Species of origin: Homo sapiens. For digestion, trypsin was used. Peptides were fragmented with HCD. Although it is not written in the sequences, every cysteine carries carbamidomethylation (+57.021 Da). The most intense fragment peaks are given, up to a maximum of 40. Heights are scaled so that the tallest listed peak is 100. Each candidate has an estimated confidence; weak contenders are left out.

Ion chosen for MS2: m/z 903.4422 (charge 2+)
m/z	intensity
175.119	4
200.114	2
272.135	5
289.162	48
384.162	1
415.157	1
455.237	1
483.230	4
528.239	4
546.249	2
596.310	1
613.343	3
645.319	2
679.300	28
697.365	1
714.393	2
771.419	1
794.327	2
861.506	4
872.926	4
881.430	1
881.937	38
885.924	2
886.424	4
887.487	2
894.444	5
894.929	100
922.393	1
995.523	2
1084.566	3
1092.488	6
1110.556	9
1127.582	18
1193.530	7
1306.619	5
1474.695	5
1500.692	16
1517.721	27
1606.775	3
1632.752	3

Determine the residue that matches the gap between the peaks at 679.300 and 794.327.
Delta = 115.027; match: aspartate (D) (residue mass 115.027).

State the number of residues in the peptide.
A total of 16 residues.

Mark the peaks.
{"y1 +R": 175.119, "y2 +N": 289.162, "y6": 679.300, "y7 +D": 794.327, "y8 +Q": 922.393, "y10 +GL": 1092.488, "y11 +T": 1193.530, "y12 +L": 1306.619, "y15 +SNV": 1606.775, "b1 +[Carbamyl]-R": 200.114, "b5": 613.343, "b6 +T": 714.393, "b7 +G": 771.419, "b10 +LQD": 1127.582, "b14": 1517.721, "y2-NH3": 272.135, "b3-NH3": 384.162, "b4-NH3": 483.230, "b5-NH3": 596.310, "b6-NH3": 697.365, "b9-NH3": 995.523, "b10-NH3": 1110.556, "b14-NH3": 1500.692, "p-H2O++": 894.444, "p-NH3++": 894.929}

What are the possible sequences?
{"[Carbamyl]-RSNVLTGLQDSSTDNR": "99%"}

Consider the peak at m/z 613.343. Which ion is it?
Peak m/z 613.343 -> b5: the first 5 residues (RSNVL), charge 1+.

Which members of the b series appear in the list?
b1, b5, b6, b7, b10 and b14.

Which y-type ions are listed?
y1, y2, y6, y7, y8, y10, y11, y12 and y15.